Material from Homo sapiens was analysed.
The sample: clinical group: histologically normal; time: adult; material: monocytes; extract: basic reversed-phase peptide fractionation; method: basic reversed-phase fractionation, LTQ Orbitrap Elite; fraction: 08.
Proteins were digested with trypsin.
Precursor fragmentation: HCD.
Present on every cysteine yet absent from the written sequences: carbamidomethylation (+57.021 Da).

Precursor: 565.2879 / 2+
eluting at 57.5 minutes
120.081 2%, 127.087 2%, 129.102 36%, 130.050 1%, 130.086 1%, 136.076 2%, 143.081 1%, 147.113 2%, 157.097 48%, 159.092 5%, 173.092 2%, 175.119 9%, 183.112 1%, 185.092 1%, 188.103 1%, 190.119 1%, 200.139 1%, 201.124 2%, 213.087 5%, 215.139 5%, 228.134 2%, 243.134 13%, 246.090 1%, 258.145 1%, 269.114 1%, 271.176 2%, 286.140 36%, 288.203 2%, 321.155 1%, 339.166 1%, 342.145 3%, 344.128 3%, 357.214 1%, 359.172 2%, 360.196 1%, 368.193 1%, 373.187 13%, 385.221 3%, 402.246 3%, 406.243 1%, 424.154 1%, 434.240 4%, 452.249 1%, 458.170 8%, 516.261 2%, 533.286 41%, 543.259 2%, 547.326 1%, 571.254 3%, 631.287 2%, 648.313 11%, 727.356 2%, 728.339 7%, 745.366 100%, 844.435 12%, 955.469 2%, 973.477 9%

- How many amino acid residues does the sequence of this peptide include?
  A total of 9 residues.

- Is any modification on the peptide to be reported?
  Yes. Mods: carbamylation on the N-terminus.

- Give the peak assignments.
  y1 +R	175.119
y2 +I	288.203
y3 +N	402.246
y4 +M	533.286
y5 +D	648.313
y6 +P	745.366
y6^2	373.187
y7 +V	844.435
y8 +E	973.477
b1 +(+43.01)-L	157.097
b2 +E	286.140
y2-NH3	271.176
y3-NH3	385.221
y4-NH3	516.261
y5-NH3	631.287
y6-H2O	727.356
a1	129.102
a2	258.145
a3	357.214
internal-PD-CO	185.092
internal-NI-CO	200.139
internal-PD	213.087
internal-NI	228.134
internal-MN	246.090
internal-PDM	344.128
internal-MNI	359.172
internal-PDMN	458.170
internal-PDMNI	571.254

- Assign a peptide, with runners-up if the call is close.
  (+43.01)-LEVPDMNIR (99%)